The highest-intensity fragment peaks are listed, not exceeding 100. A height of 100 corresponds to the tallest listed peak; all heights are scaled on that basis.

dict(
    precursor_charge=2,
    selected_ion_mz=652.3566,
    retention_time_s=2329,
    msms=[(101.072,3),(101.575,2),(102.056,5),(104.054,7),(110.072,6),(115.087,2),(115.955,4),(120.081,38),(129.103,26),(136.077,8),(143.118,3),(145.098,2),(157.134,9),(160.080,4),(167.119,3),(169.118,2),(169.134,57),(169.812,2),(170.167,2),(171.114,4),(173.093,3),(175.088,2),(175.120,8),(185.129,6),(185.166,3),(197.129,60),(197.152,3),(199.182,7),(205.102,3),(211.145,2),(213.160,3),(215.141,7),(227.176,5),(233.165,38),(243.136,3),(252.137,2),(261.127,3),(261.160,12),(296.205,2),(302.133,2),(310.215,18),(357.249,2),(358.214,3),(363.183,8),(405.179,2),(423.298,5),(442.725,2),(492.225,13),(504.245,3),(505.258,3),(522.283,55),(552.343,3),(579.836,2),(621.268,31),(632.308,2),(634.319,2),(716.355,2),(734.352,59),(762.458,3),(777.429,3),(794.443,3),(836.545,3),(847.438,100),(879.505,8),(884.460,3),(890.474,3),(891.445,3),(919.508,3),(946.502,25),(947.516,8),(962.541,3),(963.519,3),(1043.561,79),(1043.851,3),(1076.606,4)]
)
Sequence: FLPVILEEGMR [0.90]
PTMs: none; Monoisotopic mass: 1302.7006 Da; Precursor error: -1.5 ppm; Intensity explained: 79%; Order not fixed by the main ion series: F1-L2, G9-M10
Fragment annotation:
175.120 y1
363.183 y3
492.225 y4
621.268 y5
734.352 y6
847.438 y7
946.502 y8
1043.561 y9
522.283 y9++
261.160 b2
358.214 b3
302.133 y5-H2O++
233.165 a2
169.134 int(PV-CO)
185.166 int(VI-CO)
197.129 int(PV)
199.182 int(IL-CO)
211.145 int(LP)
213.160 int(VI)
215.141 int(LE-CO)
227.176 int(IL)
243.136 int(LE)
310.215 int(LPV)
423.298 int(LPVI)
552.343 int(PVILE)
102.056 immonium E
104.054 immonium M
120.081 immonium F

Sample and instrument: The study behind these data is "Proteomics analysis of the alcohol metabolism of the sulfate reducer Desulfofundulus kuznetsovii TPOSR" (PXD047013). The sample material stems from Desulfofundulus sp. TPOSR. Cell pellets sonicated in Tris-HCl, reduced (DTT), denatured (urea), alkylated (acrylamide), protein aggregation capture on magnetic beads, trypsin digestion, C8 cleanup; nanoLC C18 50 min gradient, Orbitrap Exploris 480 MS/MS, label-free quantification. Sample details: strain: TPOSR (DSM 110707); genome: GCF_011393055.1; material: cells; treatment: lactate (20 mM) as electron donor; time: mid-exponential phase. The digesting enzyme was trypsin. Instrument and fragmentation method: Orbitrap Exploris 480, HCD.